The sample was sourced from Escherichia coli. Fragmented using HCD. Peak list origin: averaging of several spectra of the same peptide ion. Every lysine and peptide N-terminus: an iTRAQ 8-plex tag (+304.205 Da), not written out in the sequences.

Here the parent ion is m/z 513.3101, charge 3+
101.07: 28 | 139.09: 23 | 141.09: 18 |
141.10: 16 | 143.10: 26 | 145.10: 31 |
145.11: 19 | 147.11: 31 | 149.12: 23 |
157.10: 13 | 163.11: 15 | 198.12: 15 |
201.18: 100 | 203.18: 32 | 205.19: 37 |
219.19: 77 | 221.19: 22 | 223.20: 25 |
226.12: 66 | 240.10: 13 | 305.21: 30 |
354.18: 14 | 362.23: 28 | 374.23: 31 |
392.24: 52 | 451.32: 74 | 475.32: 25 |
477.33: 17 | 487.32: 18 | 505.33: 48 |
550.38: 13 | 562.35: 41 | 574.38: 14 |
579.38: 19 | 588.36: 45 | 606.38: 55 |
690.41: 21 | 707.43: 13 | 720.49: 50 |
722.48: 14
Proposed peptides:
1. SLTPQQQK 99%
Elemental formula: C53[13C]14H116N18[15N]2O20 | Monoisotopic mass: 1536.9085 Da | Bonds covered: 6 of 7 | Protein's organism: Escherichia coli
Ion assignments: {"101.07": "imm Q", "305.21": "tag ion", "354.18": "internal PQQ", "392.24": "b1", "451.32": "y1", "477.33": "a2", "487.32": "b2-H2O", "505.33": "b2", "562.35": "y2-NH3", "579.38": "y2", "588.36": "b3-H2O", "606.38": "b3", "690.41": "y3-NH3", "707.43": "y3"}